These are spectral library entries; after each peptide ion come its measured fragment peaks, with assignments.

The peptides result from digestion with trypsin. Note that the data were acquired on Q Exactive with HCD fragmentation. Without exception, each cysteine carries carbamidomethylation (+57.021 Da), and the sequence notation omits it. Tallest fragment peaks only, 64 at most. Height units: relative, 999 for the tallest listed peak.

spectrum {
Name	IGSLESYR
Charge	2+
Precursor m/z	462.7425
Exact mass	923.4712
#m/z (Th),I,assignment
69.0704,33,
70.0657,23,
72.0812,22,
84.0812,13,
86.0967,999,immonium L/I
90.1552,23,
96.7697,10,
96.7764,25,
101.0710,331,
102.0550,23,immonium E
120.0804,73,
129.1018,38,
136.0748,11,immonium Y
143.0808,53,
143.1175,49,a2
147.1118,25,
155.1169,27,
171.0756,88,
171.1121,162,b2
173.1278,66,internal-SL-CO
175.1180,68,y1
177.1013,23,
188.1026,21,
201.1224,30,internal-SL
216.0967,26,
234.1441,79,
240.1334,40,b3-H2O
248.1386,22,
258.1440,73,b3
315.2011,13,
325.2209,25,
333.2108,47,
338.1810,13,y2
343.2317,11,
359.0271,11,
368.6823,21,y6-H2O++
376.1852,12,
397.1953,44,y7-H2O++
425.2123,97,y3
446.2926,23,
453.7367,23,p-H2O++
536.2402,24,y4-H2O
554.2547,190,y4
593.3632,33,
667.3392,63,y5
708.3874,90,
754.3685,181,y6
793.3750,49,y7-H2O
795.4152,53,
811.3910,380,y7
}
Confidence: 99%

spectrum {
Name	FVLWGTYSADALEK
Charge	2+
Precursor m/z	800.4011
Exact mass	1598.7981
#m/z (Th),I,assignment
120.0804,619,immonium F
129.1020,181,y1-H2O
130.0644,107,
136.0751,728,immonium Y
141.1017,177,
143.1173,112,
147.1127,139,y1
157.1326,132,internal-AL-CO
159.0910,209,immonium W
169.1325,92,
171.1122,92,
175.1182,358,
183.1484,140,
185.1275,97,internal-AL
185.1640,120,
187.1433,127,
197.1276,116,
199.1797,120,
201.1226,117,
211.1433,118,
215.1375,137,internal-LE-CO
219.1483,567,a2
226.1174,98,
228.1333,137,
242.1486,153,
243.1331,99,internal-LE
244.0912,96,
247.1430,955,b2
272.1748,208,internal-LW-CO
293.1104,206,
300.1677,124,internal-LW
304.1277,216,
360.2279,250,b3
393.2222,106,
422.1539,114,
451.1818,92,
458.2352,180,internal-LWGT
460.2741,145,y4
464.2614,209,
506.8026,281,
563.3475,184,
634.3653,457,
646.3359,91,y6
705.4044,395,
706.3982,122,
733.3705,222,y7
806.4478,840,
887.4205,166,
896.4343,220,y8
919.5379,391,
920.5236,99,
997.4875,184,y9
1000.5018,100,
1020.5799,400,
1036.4875,153,y10-H2O
1044.4907,237,
1054.4990,999,y10
1080.0126,127,
1145.6244,175,
1149.6213,312,
1240.5768,482,y11
1263.6481,282,
1278.6669,125,
1353.6603,243,y12
}
Confidence: 99%

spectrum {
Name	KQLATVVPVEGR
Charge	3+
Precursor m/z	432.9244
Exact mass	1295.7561
#m/z (Th),I,assignment
96.7719,51,
98.9841,85,
101.0709,69,immonium Q
110.0711,57,
112.0867,46,immonium R-NH3
116.0704,39,
120.0805,570,b2-H2O++
129.1018,126,
131.0808,41,
136.0750,76,
143.1171,50,
147.1121,99,
155.1172,47,
157.0964,90,
157.1324,60,
158.0914,72,y1-NH3
169.1326,103,internal-VP-CO
175.1182,221,y1
185.0902,95,
185.1641,92,
187.1068,516,
197.1275,76,internal-VP
204.1331,60,
207.1118,49,
208.9521,39,
210.9486,53,
215.1011,109,
232.1396,171,y2
244.1638,46,
248.1593,50,
279.1541,421,y5++
284.1596,38,
288.2007,46,
303.1757,38,
361.1813,174,y3
370.6619,47,
372.2225,160,
460.2493,196,y4
482.2610,53,
489.5405,46,
495.5467,57,
500.3509,74,
519.2859,43,
520.2914,101,
524.3127,83,b5-H2O
527.8958,48,
528.2319,54,
542.3273,104,b5
548.3135,43,
557.3012,999,y5
581.3292,61,
595.2805,76,
613.3950,43,
623.3831,119,b6-H2O
631.3284,70,
641.3947,396,b6
648.3297,40,
649.3345,193,
651.3034,114,
680.3961,65,
740.4601,46,b7
742.8105,52,
751.3822,43,
767.4263,165,
}
Confidence: 99%

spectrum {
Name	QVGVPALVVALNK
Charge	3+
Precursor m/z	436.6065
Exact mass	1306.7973
#m/z (Th),I,assignment
96.7750,153,
98.9844,153,
104.0529,119,
120.0805,620,
129.1017,389,y1-H2O
130.0647,167,
136.0755,162,
141.0288,157,
141.1021,71,internal-PA-CO
143.1173,258,internal-VA-CO
147.1122,150,y1
157.1332,118,internal-AL-CO
169.0964,158,internal-PA
171.1119,158,internal-VA
171.1484,205,internal-VV-CO
175.1183,189,
183.1122,70,
185.1287,100,internal-AL
185.1645,63,
189.0683,46,
199.1432,46,internal-VV
200.1384,40,a2
210.9494,45,
212.9467,45,
226.1176,130,
228.1335,117,b2
233.0910,42,
244.1277,56,y2-NH3
249.1257,52,
261.1546,420,y2
282.1802,123,internal-PAL
338.2146,42,
339.2022,209,
355.2244,160,
365.2135,112,
366.2112,177,b4-H2O
367.1948,63,b4-NH3
371.2194,43,
374.2383,262,y3
381.2474,63,internal-VPAL
383.2204,203,
384.2225,466,b4
401.2298,303,
410.2374,42,
418.2568,125,
419.2426,205,
438.2684,40,
445.2752,758,y4
453.2411,49,
462.7957,70,y9++
524.3218,47,
534.3000,162,b6-H2O
535.2891,61,b6-NH3
544.3431,999,y5
552.3113,409,b6
566.3288,43,
569.3203,61,
624.2692,119,
643.4120,445,y6
647.3823,187,b7-H2O
662.3463,133,
665.3954,318,b7
739.4274,242,
756.4865,57,
}
Confidence: 99%

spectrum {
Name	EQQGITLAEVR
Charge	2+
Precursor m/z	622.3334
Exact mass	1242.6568
#m/z (Th),I,assignment
86.0967,135,immonium L/I
95.3896,28,
96.7714,33,
101.0710,171,immonium Q
102.0550,80,a1
120.0808,23,
129.0655,170,
136.0753,96,
147.0758,96,
169.1331,30,
175.1183,116,y1
186.0864,30,internal-QG
187.1437,43,internal-IT-CO
195.0753,35,
197.1278,35,internal-IT-H2O
212.1021,70,
213.0862,32,
215.1386,43,internal-IT
222.0854,31,
223.0705,52,
230.1126,23,a2
240.0967,374,b2-H2O
241.0807,45,b2-NH3
254.1483,33,
257.1240,57,internal-QQ
258.1071,171,b2
271.1758,29,
274.1859,190,y2
297.1181,23,
299.1702,37,internal-QGI
325.1863,28,
342.1390,48,
351.1285,97,
357.2186,21,
365.1798,24,
368.1545,243,b3-H2O
382.2084,29,
383.1921,28,
386.1621,30,b3
403.2283,105,y3
408.1498,75,
425.1756,425,b4-H2O
443.1870,25,b4
474.2646,244,y4
484.7774,155,y9-H2O++
493.2378,67,
510.2654,62,
538.2583,45,b5-H2O
548.8082,54,y10-H2O++
587.3483,236,y5
604.8203,30,
639.3044,46,b6-H2O
675.3380,46,
688.3951,999,y6
713.4290,61,
768.8209,25,
801.4789,126,y7
827.4070,39,
831.4249,42,
858.4999,594,y8
968.5427,30,y9-H2O
969.5363,79,y9-NH3
986.5580,413,y9
1061.5054,22,
}
Confidence: 99%

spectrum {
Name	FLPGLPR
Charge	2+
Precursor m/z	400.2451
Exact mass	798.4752
#m/z (Th),I,assignment
59.9256,29,
70.0656,215,immonium P
72.0812,17,
84.0810,24,
86.0967,246,immonium L/I
96.7703,25,
96.7772,18,
120.0805,368,immonium F
120.0892,10,
155.0812,42,internal-PG
175.1183,29,y1
233.1637,430,a2
255.1445,31,y2-NH3
261.1586,87,b2
270.1672,999,y5++
272.1703,40,y2
385.2539,24,y3
442.2748,162,y4
522.3026,18,y5-NH3
539.3271,613,y5
}
Confidence: 99%